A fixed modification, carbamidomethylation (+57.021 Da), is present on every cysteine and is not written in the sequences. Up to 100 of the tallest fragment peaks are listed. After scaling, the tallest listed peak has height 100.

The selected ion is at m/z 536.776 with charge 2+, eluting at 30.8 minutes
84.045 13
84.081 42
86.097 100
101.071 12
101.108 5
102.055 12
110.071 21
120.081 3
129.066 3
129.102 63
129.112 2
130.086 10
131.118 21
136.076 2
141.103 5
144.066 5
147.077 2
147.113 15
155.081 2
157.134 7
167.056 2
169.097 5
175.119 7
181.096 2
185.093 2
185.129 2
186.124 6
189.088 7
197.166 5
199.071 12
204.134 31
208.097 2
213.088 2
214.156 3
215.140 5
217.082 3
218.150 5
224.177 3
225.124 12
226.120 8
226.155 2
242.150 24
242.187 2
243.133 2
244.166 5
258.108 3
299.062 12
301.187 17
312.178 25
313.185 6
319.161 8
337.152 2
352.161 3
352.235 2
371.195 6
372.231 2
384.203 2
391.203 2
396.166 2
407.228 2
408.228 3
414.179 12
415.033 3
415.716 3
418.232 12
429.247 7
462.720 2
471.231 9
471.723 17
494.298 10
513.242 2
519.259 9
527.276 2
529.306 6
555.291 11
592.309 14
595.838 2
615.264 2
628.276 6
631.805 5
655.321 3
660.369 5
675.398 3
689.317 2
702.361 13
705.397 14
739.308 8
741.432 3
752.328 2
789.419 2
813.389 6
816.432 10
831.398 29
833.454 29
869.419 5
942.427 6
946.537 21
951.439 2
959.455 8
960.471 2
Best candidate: IQEFHVDGK 99%
Elemental formula: C48H73N13O15
Monoisotopic mass: 1071.5349 Da
Backbone bonds with an ion: 8 of 8
Source protein: Probable helicase senataxin (SETX, Q7Z333)
Neutral mass: 1071.537 Da
Order taken from the database: none
Fragment assignments: 147.113 is y1 | 204.134 is y2 | 319.161 is y3 | 418.232 is y4 | 555.291 is y5 | 702.361 is y6 | 831.398 is y7 | 959.455 is y8 | 242.150 is b2 | 371.195 is b3 | 655.321 is b5 | 869.419 is b7 | 129.102 is y1-H2O | 130.086 is y1-NH3 | 186.124 is y2-H2O | 813.389 is y7-H2O | 942.427 is y8-NH3 | 471.231 is y8-H2O 2+ | 471.723 is y8-NH3 2+ | 225.124 is b2-NH3 | 214.156 is a2 | 352.161 is int HVD | 384.203 is int FHV | 396.166 is int EFH-H2O | 414.179 is int EFH | 84.045 is imm(E-H2O) | 84.081 is imm(K-NH3) | 86.097 is imm(L/I) | 101.071 is imm(Q) | 101.108 is imm(K) | 102.055 is imm(E) | 110.071 is imm(H) | 120.081 is imm(F)

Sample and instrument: In terms of species, the sample is from Homo sapiens. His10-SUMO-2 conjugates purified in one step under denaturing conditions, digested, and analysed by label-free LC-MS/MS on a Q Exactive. Digest: trypsin. The technique used to fragment the peptides was HCD.